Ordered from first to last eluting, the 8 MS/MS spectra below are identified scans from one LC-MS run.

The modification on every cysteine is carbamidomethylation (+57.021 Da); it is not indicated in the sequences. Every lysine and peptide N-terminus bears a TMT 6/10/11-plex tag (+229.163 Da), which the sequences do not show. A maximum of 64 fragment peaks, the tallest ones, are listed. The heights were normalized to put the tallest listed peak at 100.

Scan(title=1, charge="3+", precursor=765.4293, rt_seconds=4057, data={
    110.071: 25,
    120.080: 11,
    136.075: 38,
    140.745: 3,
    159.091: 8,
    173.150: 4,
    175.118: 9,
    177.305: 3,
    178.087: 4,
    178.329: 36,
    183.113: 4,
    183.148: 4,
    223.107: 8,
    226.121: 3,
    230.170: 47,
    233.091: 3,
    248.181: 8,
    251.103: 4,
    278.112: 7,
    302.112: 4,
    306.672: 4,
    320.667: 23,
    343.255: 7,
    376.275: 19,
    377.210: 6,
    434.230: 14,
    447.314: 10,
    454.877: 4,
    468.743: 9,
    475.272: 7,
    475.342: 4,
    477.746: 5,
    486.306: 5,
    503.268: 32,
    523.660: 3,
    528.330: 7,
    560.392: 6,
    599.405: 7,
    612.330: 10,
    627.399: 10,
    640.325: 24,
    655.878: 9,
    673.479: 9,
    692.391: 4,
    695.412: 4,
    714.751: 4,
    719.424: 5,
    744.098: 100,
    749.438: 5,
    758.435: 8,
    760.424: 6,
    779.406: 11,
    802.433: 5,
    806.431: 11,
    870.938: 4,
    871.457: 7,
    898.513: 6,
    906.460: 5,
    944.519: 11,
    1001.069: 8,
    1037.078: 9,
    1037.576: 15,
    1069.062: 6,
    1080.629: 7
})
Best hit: LANVMM[+15.9949]GPYRQDLLAK, 90%; alternatively LANVM[+15.9949]MGPYRQDLLAK, 10%
The site of the modification is ambiguous.
Modified residues: oxidation on M6 | Chemical formula: C96[13C]8H174N24[15N]2O27S2 | Explained intensity: 39% | Residues whose order the peaks leave open: A2-N3, G7-D12
What each peak is for the first candidate: 136.075 (imm(Y)), 230.170 (cleaved tag), 343.255 (b(1)), 376.275 (y(1)), 447.314 (y(2)), 528.330 (b(3)), 560.392 (y(3)), 599.405 (a(4)), 627.399 (b(4)), 673.479 (y(4)), 695.412 (y(10)(2+)), 744.098 (precursor-CH4SO(3+)), 758.435 (b(5)), 760.424 (y(11)-NH3(2+))

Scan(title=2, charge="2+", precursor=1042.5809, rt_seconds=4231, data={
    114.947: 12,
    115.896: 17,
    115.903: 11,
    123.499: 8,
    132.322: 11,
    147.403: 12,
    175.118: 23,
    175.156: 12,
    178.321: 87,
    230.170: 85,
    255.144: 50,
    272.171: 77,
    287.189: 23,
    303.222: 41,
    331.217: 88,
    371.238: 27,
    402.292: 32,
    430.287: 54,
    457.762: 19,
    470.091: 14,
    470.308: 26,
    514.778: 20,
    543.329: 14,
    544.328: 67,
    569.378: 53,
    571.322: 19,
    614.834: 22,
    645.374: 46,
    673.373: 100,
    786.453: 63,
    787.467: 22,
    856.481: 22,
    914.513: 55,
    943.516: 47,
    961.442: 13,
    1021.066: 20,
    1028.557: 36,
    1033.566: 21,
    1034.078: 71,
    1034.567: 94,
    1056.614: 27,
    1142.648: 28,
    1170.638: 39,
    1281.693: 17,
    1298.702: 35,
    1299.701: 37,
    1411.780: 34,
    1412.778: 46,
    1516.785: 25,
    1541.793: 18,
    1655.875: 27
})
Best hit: TVNELQNLSSAEVVVPR, 99%
Modified residues: only the fixed ones | Chemical formula: C87[13C]4H155N24[15N]O30 | Explained intensity: 71% | Residues whose order the peaks leave open: S10-E12
What each peak is: 175.118 (y(1)), 230.170 (cleaved tag), 255.144 (y(2)-NH3), 272.171 (y(2)), 303.222 (a(1)), 331.217 (b(1)), 371.238 (y(3)), 402.292 (a(2)), 430.287 (b(2)), 470.308 (y(4)), 544.328 (b(3)), 569.378 (y(5)), 645.374 (a(4)), 673.373 (b(4)), 786.453 (b(5)), 856.481 (y(8)), 914.513 (b(6)), 943.516 (y(9)), 1028.557 (b(7)), 1033.566 (precursor-H2O(2+)), 1034.078 (precursor-NH3(2+)), 1056.614 (y(10)), 1170.638 (y(11)), 1281.693 (y(12)-NH3), 1298.702 (y(12)), 1299.701 (y(12) isotope), 1411.780 (y(13)), 1412.778 (y(13) isotope)

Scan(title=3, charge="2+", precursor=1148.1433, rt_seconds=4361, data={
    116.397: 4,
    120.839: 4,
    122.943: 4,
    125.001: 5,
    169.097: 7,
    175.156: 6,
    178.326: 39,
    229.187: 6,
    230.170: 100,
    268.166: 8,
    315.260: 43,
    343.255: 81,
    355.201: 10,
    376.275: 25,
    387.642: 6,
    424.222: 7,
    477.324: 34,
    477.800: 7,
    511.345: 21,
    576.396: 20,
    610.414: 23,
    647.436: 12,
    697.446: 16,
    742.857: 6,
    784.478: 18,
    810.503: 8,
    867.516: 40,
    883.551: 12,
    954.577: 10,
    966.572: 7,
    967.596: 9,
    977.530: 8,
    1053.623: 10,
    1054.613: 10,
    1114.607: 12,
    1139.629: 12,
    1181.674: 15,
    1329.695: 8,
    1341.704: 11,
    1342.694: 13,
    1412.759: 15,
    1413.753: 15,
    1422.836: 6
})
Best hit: LPAVSSVACGASVGYAVTK, 99%
Modified residues: only the fixed ones | Chemical formula: C96[13C]8H173N23[15N]2O30S | Explained intensity: 81% | Residues whose order the peaks leave open: P2-A3, G10-A11
What each peak is: 169.097 (PA internal), 230.170 (cleaved tag), 268.166 (PAV internal), 315.260 (a(1)), 343.255 (b(1)), 355.201 (PAVS internal), 376.275 (y(1)), 477.324 (y(2)), 511.345 (b(3)), 576.396 (y(3)), 610.414 (b(4)), 647.436 (y(4)), 697.446 (b(5)), 784.478 (b(6)), 810.503 (y(5)), 867.516 (y(6)), 883.551 (b(7)), 954.577 (b(8)), 966.572 (y(7)), 1053.623 (y(8)), 1114.607 (b(9)), 1139.629 (precursor-NH3(2+)), 1181.674 (y(10)), 1329.695 (b(12)), 1341.704 (y(11)), 1412.759 (y(12)), 1413.753 (y(12) isotope)

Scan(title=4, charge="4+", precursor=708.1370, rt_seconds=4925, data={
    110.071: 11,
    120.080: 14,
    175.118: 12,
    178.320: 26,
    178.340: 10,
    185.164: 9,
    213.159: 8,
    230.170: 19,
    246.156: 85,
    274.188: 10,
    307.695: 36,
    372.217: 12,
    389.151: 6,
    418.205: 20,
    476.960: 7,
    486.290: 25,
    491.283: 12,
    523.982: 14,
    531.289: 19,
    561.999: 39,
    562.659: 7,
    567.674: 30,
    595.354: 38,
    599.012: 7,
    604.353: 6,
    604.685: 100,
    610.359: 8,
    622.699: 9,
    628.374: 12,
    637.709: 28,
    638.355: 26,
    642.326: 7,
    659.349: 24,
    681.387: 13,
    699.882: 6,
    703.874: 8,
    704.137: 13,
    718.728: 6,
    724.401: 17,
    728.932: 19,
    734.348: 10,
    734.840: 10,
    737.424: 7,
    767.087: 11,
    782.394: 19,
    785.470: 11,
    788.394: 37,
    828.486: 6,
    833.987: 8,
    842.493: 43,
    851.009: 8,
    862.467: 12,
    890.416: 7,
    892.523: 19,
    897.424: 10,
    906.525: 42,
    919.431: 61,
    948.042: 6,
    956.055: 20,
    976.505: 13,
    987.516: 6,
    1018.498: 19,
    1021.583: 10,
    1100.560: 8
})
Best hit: RIDEINKELNQVMEQLGDAR, 99%
Modified residues: only the fixed ones | Chemical formula: C114[13C]8H207N33[15N]2O39S | Explained intensity: 65% | Residues whose order the peaks leave open: R1-D3, N6-E8, G17-D18
What each peak is: 175.118 (y(1)), 230.170 (cleaved tag), 246.156 (y(2)), 307.695 (b(3)(2+)), 372.217 (b(4)(2+)), 389.151 (MEQ internal), 418.205 (y(4)), 486.290 (b(8)(3+)), 523.982 (b(9)(3+)), 531.289 (y(5)), 561.999 (b(10)(3+)), 604.685 (b(11)(3+)), 637.709 (b(12)(3+)), 642.326 (y(6)-NH3), 659.349 (y(6)), 681.387 (b(13)(3+)), 703.874 (precursor-NH3(4+)), 724.401 (b(14)(3+)), 728.932 (b(8)(2+)), 767.087 (b(15)(3+)), 785.470 (b(9)(2+)), 788.394 (y(7)), 833.987 (b(10)-NH3(2+)), 842.493 (b(10)(2+)), 906.525 (b(11)(2+)), 919.431 (y(8)), 956.055 (b(12)(2+)), 987.516 (y(15)(2+)), 1018.498 (y(9)), 1021.583 (b(13)(2+))

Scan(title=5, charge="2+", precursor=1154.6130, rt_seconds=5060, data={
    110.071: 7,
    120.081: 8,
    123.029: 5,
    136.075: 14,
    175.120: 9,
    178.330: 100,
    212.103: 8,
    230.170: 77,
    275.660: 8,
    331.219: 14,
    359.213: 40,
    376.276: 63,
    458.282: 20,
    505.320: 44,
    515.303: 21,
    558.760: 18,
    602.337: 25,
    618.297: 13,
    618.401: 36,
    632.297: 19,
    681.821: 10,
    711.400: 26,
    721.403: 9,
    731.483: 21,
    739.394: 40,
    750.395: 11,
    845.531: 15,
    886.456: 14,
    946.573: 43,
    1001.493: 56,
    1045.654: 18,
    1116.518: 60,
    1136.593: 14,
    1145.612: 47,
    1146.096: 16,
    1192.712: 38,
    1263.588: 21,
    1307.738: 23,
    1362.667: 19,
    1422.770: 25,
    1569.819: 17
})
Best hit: EVGSHFDDFVTNLIEK, 99%
Modified residues: only the fixed ones | Chemical formula: C99[13C]8H164N22[15N]2O32 | Explained intensity: 82% | Residues whose order the peaks leave open: none
What each peak is: 110.071 (imm(H)), 120.081 (imm(F)), 230.170 (cleaved tag), 331.219 (a(1)), 359.213 (b(1)), 376.276 (y(1)), 458.282 (b(2)), 505.320 (y(2)), 515.303 (b(3)), 558.760 (b(8)(2+)), 602.337 (b(4)), 618.401 (y(3)), 632.297 (b(9)(2+)), 681.821 (b(10)(2+)), 711.400 (a(5)), 731.483 (y(4)), 739.394 (b(5)), 845.531 (y(5)), 886.456 (b(6)), 946.573 (y(6)), 1001.493 (b(7)), 1045.654 (y(7)), 1116.518 (b(8)), 1145.612 (precursor-H2O(2+)), 1146.096 (precursor-NH3(2+)), 1192.712 (y(8)), 1263.588 (b(9)), 1307.738 (y(9)), 1362.667 (b(10)), 1422.770 (y(10)), 1569.819 (y(11))

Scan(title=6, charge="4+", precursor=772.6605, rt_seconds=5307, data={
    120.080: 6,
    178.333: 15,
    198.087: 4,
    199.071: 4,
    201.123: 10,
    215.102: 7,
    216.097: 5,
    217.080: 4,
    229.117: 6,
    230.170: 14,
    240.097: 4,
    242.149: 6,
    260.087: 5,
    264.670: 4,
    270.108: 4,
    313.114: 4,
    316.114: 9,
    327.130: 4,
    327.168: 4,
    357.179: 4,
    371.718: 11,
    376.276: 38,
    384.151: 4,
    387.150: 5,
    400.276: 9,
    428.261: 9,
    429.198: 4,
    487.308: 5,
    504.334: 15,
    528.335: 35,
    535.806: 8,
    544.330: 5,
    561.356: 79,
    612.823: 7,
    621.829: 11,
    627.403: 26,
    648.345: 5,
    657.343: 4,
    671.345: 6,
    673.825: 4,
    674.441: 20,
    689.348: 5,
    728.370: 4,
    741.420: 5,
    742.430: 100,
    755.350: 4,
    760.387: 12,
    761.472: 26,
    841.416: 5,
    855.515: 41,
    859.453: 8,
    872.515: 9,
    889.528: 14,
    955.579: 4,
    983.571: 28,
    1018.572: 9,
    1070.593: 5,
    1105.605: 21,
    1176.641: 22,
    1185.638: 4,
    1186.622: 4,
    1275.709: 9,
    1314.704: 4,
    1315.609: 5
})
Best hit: GLQVDLQSDGAAAEDIVASEQSLGQK, 99%
Modified residues: only the fixed ones | Chemical formula: C125[13C]8H221N33[15N]2O48 | Explained intensity: 77% | Residues whose order the peaks leave open: G1-L2, S8-D9, G10-I16
What each peak is: 198.087 (QS-H2O internal), 199.071 (SE-H2O internal), 201.123 (SL internal), 215.102 (VD internal), 216.097 (QS internal), 217.080 (SE internal), 229.117 (DL internal), 230.170 (cleaved tag), 242.149 (LQ internal), 260.087 (SDG internal), 316.114 (AED internal), 357.179 (DLQ internal), 376.276 (y(1)), 387.150 (AAED internal), 400.276 (b(2)), 429.198 (AEDI internal), 487.308 (y(2)-NH3), 504.334 (y(2)), 528.335 (b(3)), 544.330 (y(3)-NH3), 561.356 (y(3)), 627.403 (b(4)), 674.441 (y(4)), 742.430 (b(5)), 761.472 (y(5)), 855.515 (b(6)), 889.528 (y(6)), 955.579 (a(7)), 983.571 (b(7)), 1018.572 (y(7)), 1105.605 (y(8)), 1176.641 (y(9)), 1185.638 (b(9)), 1275.709 (y(10))

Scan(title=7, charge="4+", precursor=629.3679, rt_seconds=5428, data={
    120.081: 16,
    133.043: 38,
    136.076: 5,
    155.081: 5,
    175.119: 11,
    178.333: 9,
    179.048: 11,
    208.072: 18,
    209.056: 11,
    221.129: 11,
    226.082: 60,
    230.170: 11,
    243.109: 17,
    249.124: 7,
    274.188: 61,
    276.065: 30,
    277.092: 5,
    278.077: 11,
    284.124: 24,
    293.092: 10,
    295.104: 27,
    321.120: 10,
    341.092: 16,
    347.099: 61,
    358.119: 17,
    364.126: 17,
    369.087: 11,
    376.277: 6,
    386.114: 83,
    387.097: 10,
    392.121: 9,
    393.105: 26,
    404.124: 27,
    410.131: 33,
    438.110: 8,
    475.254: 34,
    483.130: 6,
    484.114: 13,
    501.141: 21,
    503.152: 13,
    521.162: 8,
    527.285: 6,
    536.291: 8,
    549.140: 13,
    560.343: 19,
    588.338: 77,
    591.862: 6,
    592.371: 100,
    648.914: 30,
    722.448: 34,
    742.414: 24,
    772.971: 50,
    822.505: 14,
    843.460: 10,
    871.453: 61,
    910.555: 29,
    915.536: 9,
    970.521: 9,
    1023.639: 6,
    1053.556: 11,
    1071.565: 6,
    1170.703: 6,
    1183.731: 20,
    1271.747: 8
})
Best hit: MNLPGEVTFLPLNKLDVR, 99%
Modified residues: only the fixed ones | Chemical formula: C109[13C]8H194N26[15N]2O30S | Explained intensity: 49% | Residues whose order the peaks leave open: M1-N2, P11-D16
What each peak is: 120.081 (imm(F)), 155.081 (PG internal), 175.119 (y(1)), 221.129 (TF-CO internal), 230.170 (cleaved tag), 249.124 (TF internal), 274.188 (y(2)), 284.124 (PGE internal), 475.254 (b(2)), 560.343 (a(3)), 588.338 (b(3)), 592.371 (y(8)(2+)), 648.914 (y(9)(2+)), 722.448 (y(10)(2+)), 742.414 (b(5)), 772.971 (y(11)(2+)), 822.505 (y(12)(2+)), 843.460 (a(6)), 871.453 (b(6)), 910.555 (PLNKLD internal), 915.536 (y(14)(2+)), 970.521 (b(7)), 1053.556 (b(8)-H2O), 1071.565 (b(8)), 1183.731 (y(8))

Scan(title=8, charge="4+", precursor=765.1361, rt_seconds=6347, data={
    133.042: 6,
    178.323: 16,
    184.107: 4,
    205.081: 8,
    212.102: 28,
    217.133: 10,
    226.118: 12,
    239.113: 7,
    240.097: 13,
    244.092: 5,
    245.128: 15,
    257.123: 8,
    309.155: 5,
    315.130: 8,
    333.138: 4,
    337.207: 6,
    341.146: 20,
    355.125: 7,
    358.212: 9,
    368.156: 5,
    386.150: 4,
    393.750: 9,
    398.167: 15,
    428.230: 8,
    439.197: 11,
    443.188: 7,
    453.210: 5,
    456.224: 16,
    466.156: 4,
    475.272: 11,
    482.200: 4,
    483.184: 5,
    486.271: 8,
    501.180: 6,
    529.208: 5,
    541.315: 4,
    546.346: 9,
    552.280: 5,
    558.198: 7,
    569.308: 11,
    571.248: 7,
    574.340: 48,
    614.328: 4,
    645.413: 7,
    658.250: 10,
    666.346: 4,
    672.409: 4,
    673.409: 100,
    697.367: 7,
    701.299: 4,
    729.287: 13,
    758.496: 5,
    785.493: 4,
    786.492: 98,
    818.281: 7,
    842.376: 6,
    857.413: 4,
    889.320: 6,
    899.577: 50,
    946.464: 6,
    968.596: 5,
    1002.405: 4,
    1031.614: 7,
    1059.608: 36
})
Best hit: GTSVVLICPQDGMEAIPNPFIQQQDA, 90%
Modified residues: only the fixed ones | Chemical formula: C130[13C]4H214N33[15N]O43S2 | Explained intensity: 77% | Residues whose order the peaks leave open: G1-S3, P9-N18, P19-Q23, D25-A26
What each peak is: 133.042 (imm(C(cam))), 184.107 (PN-CO internal), 205.081 (y(2)), 212.102 (PN internal), 217.133 (PF-CO internal), 226.118 (PQ internal), 244.092 (QD internal), 245.128 (PF internal), 257.123 (QQ internal), 309.155 (PNP internal), 315.130 (y(3)-H2O), 333.138 (y(3)), 341.146 (PQD internal), 358.212 (PFI internal), 386.150 (CPQ internal), 398.167 (PQDG internal), 443.188 (y(4)-H2O), 456.224 (PNPF internal), 475.272 (b(3)), 486.271 (VLIC internal), 501.180 (CPQD internal), 529.208 (PQDGM internal), 546.346 (a(4)), 569.308 (PNPFI internal), 571.248 (y(5)-H2O), 574.340 (b(4)), 614.328 (PFIQQ internal), 645.413 (a(5)), 658.250 (PQDGME internal), 673.409 (b(5)), 697.367 (PNPFIQ internal), 758.496 (a(6)), 786.492 (b(6)), 899.577 (b(7)), 946.464 (y(8)), 1031.614 (a(8)), 1059.608 (b(8))

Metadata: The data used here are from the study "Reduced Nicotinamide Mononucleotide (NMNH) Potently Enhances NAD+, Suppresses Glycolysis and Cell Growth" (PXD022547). This one is from Homo sapiens. Experimental condition: material: cultured cells. The digestion used trypsin. Precursors were fragmented using HCD; instrument: Orbitrap Fusion Lumos.